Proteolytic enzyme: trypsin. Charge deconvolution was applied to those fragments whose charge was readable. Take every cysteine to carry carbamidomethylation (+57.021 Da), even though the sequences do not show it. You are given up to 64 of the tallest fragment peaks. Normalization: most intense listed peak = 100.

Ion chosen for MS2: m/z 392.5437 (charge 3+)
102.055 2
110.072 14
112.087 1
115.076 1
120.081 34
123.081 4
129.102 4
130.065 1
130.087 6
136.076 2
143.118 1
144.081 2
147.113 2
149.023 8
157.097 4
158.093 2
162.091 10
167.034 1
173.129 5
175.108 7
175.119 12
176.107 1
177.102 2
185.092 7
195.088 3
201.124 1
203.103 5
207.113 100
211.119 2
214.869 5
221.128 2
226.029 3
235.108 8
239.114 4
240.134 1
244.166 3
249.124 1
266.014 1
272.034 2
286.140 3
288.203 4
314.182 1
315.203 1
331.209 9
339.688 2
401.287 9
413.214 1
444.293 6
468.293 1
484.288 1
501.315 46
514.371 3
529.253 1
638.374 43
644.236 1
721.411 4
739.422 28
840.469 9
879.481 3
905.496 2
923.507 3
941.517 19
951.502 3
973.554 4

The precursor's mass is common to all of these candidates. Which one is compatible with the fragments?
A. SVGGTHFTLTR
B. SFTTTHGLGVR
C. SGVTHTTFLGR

The answer is B. Matched fragment ions of the b and y series: 1 for A, 9 for B and 1 for C.

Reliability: 0.99
Explained peaks:
m/z 110.072: Imm-H
m/z 112.087: Imm-R-NH3
m/z 120.081: Imm-F
m/z 129.102: int. GV-CO
m/z 157.097: int. GV
m/z 158.093: y1-NH3
m/z 175.108: int. TT-CO
m/z 175.119: y1
m/z 185.092: int. TT-H2O
m/z 195.088: int. HG
m/z 203.103: int. TT
m/z 207.113: a2
m/z 211.119: int. TH-CO
m/z 221.128: int. FT-CO
m/z 235.108: b2
m/z 239.114: int. TH
m/z 249.124: int. FT
m/z 314.182: y3-NH3
m/z 331.209: y3
m/z 444.293: y4
m/z 484.288: y5-NH3
m/z 501.315: y5
m/z 638.374: y6
m/z 721.411: y7-H2O
m/z 739.422: y7
m/z 840.469: y8
m/z 923.507: y9-H2O
m/z 941.517: y9